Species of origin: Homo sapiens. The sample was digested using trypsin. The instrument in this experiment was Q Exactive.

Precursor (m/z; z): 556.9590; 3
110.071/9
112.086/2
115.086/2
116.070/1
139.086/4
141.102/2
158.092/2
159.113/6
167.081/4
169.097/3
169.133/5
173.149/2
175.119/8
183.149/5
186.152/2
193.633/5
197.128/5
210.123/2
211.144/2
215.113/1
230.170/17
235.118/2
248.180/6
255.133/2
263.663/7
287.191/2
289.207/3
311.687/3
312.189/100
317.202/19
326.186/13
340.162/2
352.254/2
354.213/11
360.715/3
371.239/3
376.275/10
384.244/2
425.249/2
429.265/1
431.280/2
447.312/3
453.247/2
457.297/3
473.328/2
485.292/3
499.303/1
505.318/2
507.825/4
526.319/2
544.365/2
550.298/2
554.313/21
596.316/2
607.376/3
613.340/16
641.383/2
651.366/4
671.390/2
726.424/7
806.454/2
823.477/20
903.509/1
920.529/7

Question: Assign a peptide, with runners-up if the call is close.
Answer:
- (+229.16)-SPAS(+79.97)PPPLGGGAPVR (0.99)

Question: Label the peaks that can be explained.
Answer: 112.086 [imm R-NH3], 158.092 [y1-NH3], 175.119 [y1], 230.170 [whole tag], 289.207 [a1], 317.202 [b1], 354.213 [y3-NH3], 371.239 [y3], 425.249 [y4-NH3], 453.247 [int(PLGGGA)], 457.297 [a3], 485.292 [b3], 499.303 [y5], 554.313 [b4-H3PO4], 596.316 [y7-NH3], 613.340 [y7], 651.366 [b5-H3PO4], 726.424 [y8], 806.454 [y9-NH3], 823.477 [y9], 903.509 [y10-NH3], 920.529 [y10]

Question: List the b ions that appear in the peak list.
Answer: b1 and b3.

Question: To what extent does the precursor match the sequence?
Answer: The deviation from the calculated m/z of 556.9606 is -2.8 ppm.

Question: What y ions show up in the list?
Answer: y1, y3, y5, y7, y8, y9 and y10.

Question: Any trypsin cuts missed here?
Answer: Missed sites: 0.